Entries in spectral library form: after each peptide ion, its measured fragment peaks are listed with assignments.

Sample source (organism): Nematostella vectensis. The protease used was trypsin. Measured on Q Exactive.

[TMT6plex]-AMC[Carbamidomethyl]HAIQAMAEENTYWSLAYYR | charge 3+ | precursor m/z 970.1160
1) 101.07:3 <imm(Q)>
2) 110.07:16 <imm(H)>
3) 136.08:4 <imm(Y)>
4) 175.12:14 <y1>
5) 200.10:3 <int(QA)>
6) 230.17:11 <whole tag>
7) 344.21:3
8) 376.27:3
9) 432.25:3 <b2>
10) 445.26:3
11) 473.25:9
12) 507.27:3
13) 586.34:7
14) 592.28:10 <b3>
15) 643.36:4
16) 674.34:3
17) 701.34:20 <a4>
18) 729.34:45 <b4>
19) 772.38:6 <a5>
20) 772.39:7 <y6>
21) 800.37:51 <b5>
22) 885.46:6 <a6>
23) 913.46:19 <b6>
24) 930.48:4
25) 958.47:8 <y7>
26) 966.58:4
27) 1041.51:31 <b7>
28) 1095.52:4 <b8-17>
29) 1112.55:18 <b8>
30) 1121.53:4 <y8>
31) 1243.60:4 <b9>
32) 1336.63:4 <y10>
33) 1354.73:9
34) 1467.83:5
35) 1594.70:4 <y12>
36) 1666.75:5
37) 1781.94:3
38) 1782.93:10
39) 1923.04:6
40) 1940.07:100
Match probability: 99%

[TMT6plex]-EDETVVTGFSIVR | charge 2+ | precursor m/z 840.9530
1) 110.07:7
2) 112.09:8 <imm(R-17)>
3) 120.08:24 <imm(F)>
4) 140.05:8
5) 175.12:65 <y1>
6) 176.16:9
7) 201.12:10
8) 230.11:17
9) 230.17:61 <whole tag>
10) 257.16:13 <y2-17>
11) 272.17:7
12) 274.19:7 <y2>
13) 331.22:16 <a1>
14) 359.21:19 <b1>
15) 376.27:33
16) 400.23:33
17) 474.24:48 <b2>
18) 513.33:33
19) 575.29:7 <a3>
20) 603.28:13 <b3>
21) 650.39:11
22) 704.33:19 <b4>
23) 751.44:7
24) 775.40:9 <a5>
25) 803.39:23 <b5>
26) 819.44:26
27) 832.45:27
28) 878.51:8 <y8>
29) 902.46:21 <b6>
30) 1009.53:13
31) 1060.53:7 <b8>
32) 1207.66:10 <y11>
33) 1208.68:26
34) 1277.61:14
35) 1295.63:8
36) 1323.69:21
37) 1452.73:9
38) 1506.75:18
39) 1523.77:42
40) 1524.77:100
Match probability: 99%